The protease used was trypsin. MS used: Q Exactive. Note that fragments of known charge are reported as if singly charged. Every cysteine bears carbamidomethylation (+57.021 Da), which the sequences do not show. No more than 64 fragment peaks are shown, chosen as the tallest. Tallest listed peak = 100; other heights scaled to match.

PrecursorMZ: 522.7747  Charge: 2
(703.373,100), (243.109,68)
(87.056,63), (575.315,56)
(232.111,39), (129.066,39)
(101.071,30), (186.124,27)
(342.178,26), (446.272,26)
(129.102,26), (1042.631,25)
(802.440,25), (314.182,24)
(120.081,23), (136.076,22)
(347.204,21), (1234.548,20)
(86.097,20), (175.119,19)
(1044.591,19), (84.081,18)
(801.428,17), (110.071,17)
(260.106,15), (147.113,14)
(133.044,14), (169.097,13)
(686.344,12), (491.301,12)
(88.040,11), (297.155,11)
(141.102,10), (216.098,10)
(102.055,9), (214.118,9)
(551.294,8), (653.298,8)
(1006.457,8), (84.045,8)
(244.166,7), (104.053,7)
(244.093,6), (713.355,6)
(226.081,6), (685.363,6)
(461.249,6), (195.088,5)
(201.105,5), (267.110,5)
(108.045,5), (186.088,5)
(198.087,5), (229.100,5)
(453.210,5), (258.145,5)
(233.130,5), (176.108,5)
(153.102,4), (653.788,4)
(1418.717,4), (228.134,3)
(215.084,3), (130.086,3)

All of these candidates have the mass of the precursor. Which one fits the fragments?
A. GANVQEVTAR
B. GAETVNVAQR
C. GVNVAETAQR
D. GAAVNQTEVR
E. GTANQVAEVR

A
Counting the matched b and y ions gives 9 for A, 2 for B, 1 for C, 2 for D and 1 for E.

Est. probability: 0.99
Interpreted peaks: 703.373 -> y6, 243.109 -> b3, 87.056 -> imm. N, 575.315 -> y5, 129.066 -> b2, 101.071 -> a2, 186.124 -> internal NV-CO, 342.178 -> b4, 446.272 -> y4, 802.440 -> y7, 314.182 -> a4, 347.204 -> y3, 175.119 -> y1, 686.344 -> y6-NH3, 102.055 -> imm. E, 214.118 -> internal NV, 84.045 -> imm. E-H2O, 226.081 -> b3-NH3, 685.363 -> y6-H2O, 186.088 -> internal AN, 453.210 -> b5-NH3, 228.134 -> internal VQ